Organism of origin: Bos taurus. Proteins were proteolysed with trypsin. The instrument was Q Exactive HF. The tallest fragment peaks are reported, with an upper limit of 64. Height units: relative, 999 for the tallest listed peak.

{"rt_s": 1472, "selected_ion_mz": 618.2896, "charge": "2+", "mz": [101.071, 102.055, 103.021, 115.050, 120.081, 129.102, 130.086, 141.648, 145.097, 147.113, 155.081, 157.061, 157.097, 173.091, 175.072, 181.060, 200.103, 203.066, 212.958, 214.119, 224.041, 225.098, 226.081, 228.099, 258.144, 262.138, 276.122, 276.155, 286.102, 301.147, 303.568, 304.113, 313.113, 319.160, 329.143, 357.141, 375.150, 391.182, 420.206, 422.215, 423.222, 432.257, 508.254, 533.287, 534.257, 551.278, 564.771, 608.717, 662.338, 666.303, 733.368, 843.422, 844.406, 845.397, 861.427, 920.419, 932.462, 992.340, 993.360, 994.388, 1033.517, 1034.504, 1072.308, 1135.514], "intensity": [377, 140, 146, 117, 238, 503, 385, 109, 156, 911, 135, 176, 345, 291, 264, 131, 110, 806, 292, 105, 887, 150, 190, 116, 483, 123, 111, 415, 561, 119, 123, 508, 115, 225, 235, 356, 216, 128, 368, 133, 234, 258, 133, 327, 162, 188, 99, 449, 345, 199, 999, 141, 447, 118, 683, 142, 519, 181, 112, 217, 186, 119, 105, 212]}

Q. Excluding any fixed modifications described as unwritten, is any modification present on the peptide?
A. Modifications to report: none.

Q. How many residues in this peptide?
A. A total of 12 residues.

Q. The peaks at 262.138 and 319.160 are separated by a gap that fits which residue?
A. Subtraction gives 57.022, which matches the residue mass of glycine (G) (57.021).

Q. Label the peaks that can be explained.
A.
ion	m/z
y1	147.113
y2	262.138
y3	319.160
y4	420.206
y5	533.287
y6	662.338
y7	733.368
y8	861.427
y9	932.462
y10	1033.517
b2	203.066
b3	304.113
b4	375.150
y1-H2O	129.102
y1-NH3	130.086
y3-H2O	301.147
y8-H2O	843.422
y8-NH3	844.406
y8-H2O++	422.215
y10-H2O++	508.254
b3-H2O	286.102
b4-H2O	357.141
a2	175.072
a3	276.122
internal-TA-CO	145.097
internal-TA-H2O	155.081
internal-TA	173.091
internal-AQ	200.103
internal-QAE	329.143
Q immonium	101.071
E immonium	102.055

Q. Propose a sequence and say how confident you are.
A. SDTAQAELTGDK
How sure: 99%
Next best: none found

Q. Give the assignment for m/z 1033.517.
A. Ion: y10. m/z: 1033.517. Corresponds to the last 10 residues (TAQAELTGDK), charge 1+.

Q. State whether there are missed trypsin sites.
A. None.

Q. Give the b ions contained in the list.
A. b2, b3 and b4.

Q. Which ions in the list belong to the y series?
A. y1, y2, y3, y4, y5, y6, y7, y8, y9 and y10.